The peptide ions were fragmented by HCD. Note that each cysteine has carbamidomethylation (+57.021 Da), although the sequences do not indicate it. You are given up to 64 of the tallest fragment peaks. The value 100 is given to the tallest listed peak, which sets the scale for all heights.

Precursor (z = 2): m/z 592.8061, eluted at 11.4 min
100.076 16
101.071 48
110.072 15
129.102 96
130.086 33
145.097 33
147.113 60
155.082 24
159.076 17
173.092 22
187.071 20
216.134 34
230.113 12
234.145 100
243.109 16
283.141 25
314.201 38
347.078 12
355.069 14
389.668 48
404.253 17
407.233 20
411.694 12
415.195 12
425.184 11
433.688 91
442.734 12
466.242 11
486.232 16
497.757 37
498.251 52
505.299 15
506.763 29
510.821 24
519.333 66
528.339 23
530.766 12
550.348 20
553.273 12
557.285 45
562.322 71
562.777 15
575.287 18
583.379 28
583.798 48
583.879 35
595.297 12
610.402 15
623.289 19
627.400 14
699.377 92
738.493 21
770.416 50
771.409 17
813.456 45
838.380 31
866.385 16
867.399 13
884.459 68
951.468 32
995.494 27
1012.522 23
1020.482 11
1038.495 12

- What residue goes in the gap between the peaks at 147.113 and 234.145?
  Taking the difference yields 87.032, in agreement with serine (S), residue mass 87.032.

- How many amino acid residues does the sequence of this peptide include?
  Peptide length = 12 residues.

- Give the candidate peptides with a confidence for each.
  ATQNAHGTGISK - very strong, 99%

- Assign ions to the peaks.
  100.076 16 ?
101.071 48 immonium Q
110.072 15 immonium H
129.102 96 y1-H2O
130.086 33 y1-NH3
145.097 33 a2
147.113 60 y1
155.082 24 b2-H2O
159.076 17 int. GT
173.092 22 b2
187.071 20 ?
216.134 34 y2-H2O
230.113 12 int. TQ
234.145 100 y2
243.109 16 int. QN
283.141 25 b3-H2O
314.201 38 ?
347.078 12 ?
355.069 14 ?
389.668 48 ?
404.253 17 y4
407.233 20 ?
411.694 12 ?
415.195 12 b4
425.184 11 ?
433.688 91 ?
442.734 12 y9^2
466.242 11 ?
486.232 16 b5
497.757 37 y10-H2O^2
498.251 52 y10-NH3^2
505.299 15 y5
506.763 29 y10^2
510.821 24 ?
519.333 66 ?
528.339 23 ?
530.766 12 ?
550.348 20 ?
553.273 12 ?
557.285 45 y11^2
562.322 71 y6
562.777 15 ?
575.287 18 ?
583.379 28 ?
583.798 48 precursor-H2O^2
583.879 35 ?
595.297 12 a6
610.402 15 ?
623.289 19 b6
627.400 14 ?
699.377 92 y7
738.493 21 ?
770.416 50 y8
771.409 17 ?
813.456 45 ?
838.380 31 b9
866.385 16 ?
867.399 13 ?
884.459 68 y9
951.468 32 b10
995.494 27 y10-NH3
1012.522 23 y10
1020.482 11 b11-H2O
1038.495 12 b11

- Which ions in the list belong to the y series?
  y1, y2, y4, y5, y6, y7, y8, y9, y10 and y11.

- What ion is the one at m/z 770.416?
  Ion: y8. m/z: 770.416. Corresponds to the last 8 residues (AHGTGISK), charge 1+.

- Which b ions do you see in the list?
  b2, b4, b5, b6, b9, b10 and b11.

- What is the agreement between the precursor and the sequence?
  The theoretical m/z is 592.8046, which gives an error of +2.6 ppm.